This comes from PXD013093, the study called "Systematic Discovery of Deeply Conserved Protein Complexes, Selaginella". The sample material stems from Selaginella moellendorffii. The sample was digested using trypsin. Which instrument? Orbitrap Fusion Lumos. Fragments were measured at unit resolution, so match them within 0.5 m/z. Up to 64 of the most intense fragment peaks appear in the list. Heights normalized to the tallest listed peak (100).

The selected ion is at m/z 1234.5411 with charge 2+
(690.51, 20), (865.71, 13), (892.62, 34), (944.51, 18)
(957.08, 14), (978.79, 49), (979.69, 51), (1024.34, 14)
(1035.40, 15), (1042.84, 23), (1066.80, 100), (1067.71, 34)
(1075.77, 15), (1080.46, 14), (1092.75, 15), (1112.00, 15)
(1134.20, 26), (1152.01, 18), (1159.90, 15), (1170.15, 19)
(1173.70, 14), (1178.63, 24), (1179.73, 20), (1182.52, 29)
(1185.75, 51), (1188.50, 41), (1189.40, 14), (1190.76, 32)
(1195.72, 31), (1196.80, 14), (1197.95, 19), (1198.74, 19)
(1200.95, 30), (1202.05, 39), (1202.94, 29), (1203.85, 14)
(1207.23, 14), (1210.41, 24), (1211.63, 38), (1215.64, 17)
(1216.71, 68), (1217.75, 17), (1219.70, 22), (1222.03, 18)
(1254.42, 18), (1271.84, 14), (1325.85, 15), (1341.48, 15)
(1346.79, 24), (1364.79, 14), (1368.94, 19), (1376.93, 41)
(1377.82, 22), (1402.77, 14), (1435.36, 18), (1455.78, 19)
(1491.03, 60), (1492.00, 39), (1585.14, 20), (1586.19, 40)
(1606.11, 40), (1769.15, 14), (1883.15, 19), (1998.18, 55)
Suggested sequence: NSVGIDNYDNFYSSSDDTDIVK [99%]
Elemental formula: C105H154N26O43; Monoisotopic mass: 2467.0663 Da; Backbone bonds with an ion: 11 of 21; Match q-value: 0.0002; Protein match: Peptidase C1A papain C-terminal domain-containing protein (SELMODRAFT_72647, D8QP60); Protein positions: 104-125; Taxon: Selaginella moellendorffii; Precursor neutral mass: 2467.068 Da
Peak assignments:
- y6, 690.51
- y8, 892.62
- y9, 979.69
- y10, 1066.80
- y12, 1376.93
- y13, 1491.03
- y14, 1606.11
- y15, 1769.15
- y16, 1883.15
- y17, 1998.18
- y20 2+, 1134.20
- b9, 978.79
- b10, 1092.75
- b12, 1402.77
- b10-NH3, 1075.77
- y10 isotope, 1067.71
- y12 isotope, 1377.82
- y13 isotope, 1492.00